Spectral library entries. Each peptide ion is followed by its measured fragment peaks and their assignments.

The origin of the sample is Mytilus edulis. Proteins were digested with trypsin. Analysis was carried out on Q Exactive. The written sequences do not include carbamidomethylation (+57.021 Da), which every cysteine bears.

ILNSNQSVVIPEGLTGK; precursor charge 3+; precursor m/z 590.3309
129.102/0.147 y1-H2O
136.075/0.155
147.112/0.064 y1
159.112/0.044
187.107/0.056 y2-NH3
199.107/0.051 internal PE-CO
199.180/0.156 a2
204.134/0.053 y2
227.102/0.071 internal PE
227.174/0.104 b2
244.164/0.044
284.122/0.147 internal PEG
305.181/0.118 y3
325.185/0.044
351.194/0.188 y7 2+
369.212/0.102
370.184/0.060
397.206/0.083 internal IPEG
424.253/0.050
438.664/0.046
475.285/0.167 y5
480.243/0.065
498.254/0.056 internal PEGLT
604.329/0.103 y6
667.414/0.100
670.349/0.054 b6
683.374/0.082 y7-H2O
701.380/1.000 y7
722.348/0.049
739.370/0.080 b7-H2O
740.360/0.051 b7-NH3
766.371/0.087
814.464/0.155 y8
838.442/0.053 b8-H2O
839.426/0.081 b8-NH3
840.408/0.047
856.447/0.045 b8
880.459/0.045
913.532/0.104 y9
953.465/0.050
Posterior probability: 0.99

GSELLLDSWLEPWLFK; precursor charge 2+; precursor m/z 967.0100
136.075/0.060
145.060/0.059 b2
147.112/0.150 y1
159.091/0.173 immonium W
199.071/0.046
199.179/0.071
243.132/0.110 internal EL
256.092/0.390 b3-H2O
274.101/0.352 b3
284.138/0.272 internal PW
294.179/0.156 y2
330.165/0.049 internal SEL
341.181/0.049
342.166/0.059
359.192/0.049 a4
369.177/0.172 b4-H2O
387.188/0.327 b4
397.223/0.267 internal PWL
407.263/0.092 y3
408.273/0.061
455.248/0.228
472.273/0.081 a5
482.259/0.149 b5-H2O
500.268/0.062 b5
544.291/0.071 internal PWLF
594.332/0.053
690.397/1.000 y5
801.428/0.137 y6-H2O
819.441/0.088 y6
820.431/0.068
932.521/0.212 y7
1118.587/0.089 y8
1141.547/0.058
1205.633/0.190 y9
1320.641/0.263 y10
1321.657/0.309
1433.750/0.230 y11
1434.755/0.265 y11 M+1
1547.835/0.063
1818.669/0.062
Posterior probability: 0.99

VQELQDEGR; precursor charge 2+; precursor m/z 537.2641
84.045/0.141 immonium E-H2O
84.081/0.476
86.096/0.581 immonium L/I
101.071/0.141 immonium Q
102.055/0.118 immonium E
110.071/0.460
117.102/0.402
120.080/0.281
129.102/0.582
130.086/0.167
136.075/0.112
147.112/0.272
165.102/0.107
167.055/0.124
171.148/0.161
175.118/0.260 y1
199.143/0.173
211.107/0.231 b2-NH3
228.133/0.371 b2
232.139/0.249 y2
260.195/0.244
267.108/0.106
276.132/0.225
277.134/0.299
299.060/0.289
300.061/0.403
357.174/0.158 b3
361.182/0.379 y3
476.210/0.196 y4
478.722/0.164 y8-H2O 2+
587.240/0.159 y5-NH3
602.326/0.132
604.263/0.303 y5
717.347/0.493 y6
777.370/0.118
806.390/0.125
828.386/0.152 y7-H2O
846.392/1.000 y7
876.434/0.149
957.426/0.235 y8-NH3
Posterior probability: 0.99